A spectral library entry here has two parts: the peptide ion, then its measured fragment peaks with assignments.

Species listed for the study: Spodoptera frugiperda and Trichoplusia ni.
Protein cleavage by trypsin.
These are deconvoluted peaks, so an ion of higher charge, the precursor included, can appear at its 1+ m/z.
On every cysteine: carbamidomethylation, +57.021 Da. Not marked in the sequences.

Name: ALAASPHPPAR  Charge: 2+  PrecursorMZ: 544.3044
143.276 8
147.388 14
157.133 35 a2
167.933 9
185.129 15 b2
210.766 11
224.958 12
237.293 10
256.167 21 b3
289.164 11 y5²⁺
440.263 59 y4
452.243 23 y9²⁺
474.195 73
490.160 11
495.742 12
674.383 79
832.438 20 y8
903.479 39 y9
1087.610 100
Est. probability: 99%

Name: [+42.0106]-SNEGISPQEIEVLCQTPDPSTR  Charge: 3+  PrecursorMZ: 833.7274
173.128 33 int. IS-CO
178.212 20
201.105 6
201.124 19 int. IS
216.097 6 a2
226.082 21 b2-H2O
226.120 9 int. PQ
244.093 25 b2
291.135 21
301.115 7 int. NEG
302.173 6
319.131 16
355.162 10 int. PQE
372.190 6
373.133 35 b3
376.153 23
407.230 6
430.157 45 b4
435.240 6
442.193 18 int. SPQE
460.253 100 y4
468.247 6 int. PQEI
672.339 30 y6
673.328 6
684.326 7
696.356 9 int. PQEIEV
773.383 31 y7
901.441 8 y8
1061.475 60 y9
1079.502 16 b10-H2O
1100.499 6
1174.567 23 y10
1175.554 17
1192.586 28
1273.639 10 y11
1348.693 7
1349.684 9
1402.666 26 y12
1681.013 6
1989.541 8
Est. probability: 99%

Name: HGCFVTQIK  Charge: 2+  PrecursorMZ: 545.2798
129.103 25 y1-H2O
130.087 8 y1-NH3
131.742 5
142.951 6
147.114 50 y1
165.570 5
174.314 7
175.119 14
178.232 40
195.088 31 b2
199.181 40
227.176 8
228.136 10
246.099 6
260.198 14 y2
287.132 8
301.133 8 b5²⁺
316.955 7
342.887 7
344.174 10
351.655 10 b6²⁺
355.121 9 b3
370.246 9 y3-H2O
414.235 8
489.301 9 y4
502.191 9 b4
588.370 9 y5
601.258 55 b5
684.295 32 b6-H2O
702.319 9
705.352 14
748.392 25
812.350 28 b7-H2O
813.365 9
830.365 64 b7
861.466 12
863.426 100
943.451 10 b8
952.492 85 y8
976.508 12
Est. probability: 99%

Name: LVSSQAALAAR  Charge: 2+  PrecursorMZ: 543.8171
129.103 1
134.363 1
136.076 1
168.203 1
173.056 1
175.119 5 y1
178.235 5
185.165 39 a2
201.124 1
213.160 13 b2
214.737 1
215.140 1
216.096 1 int. SQ
246.155 1 y2
300.192 3 b3
317.193 5 y3
341.707 1
430.277 2 y4
501.314 9 y5
572.352 22 y6
700.416 10 y7
787.442 14 y8
838.446 1
874.475 100 y9
973.536 4 y10
Est. probability: 99%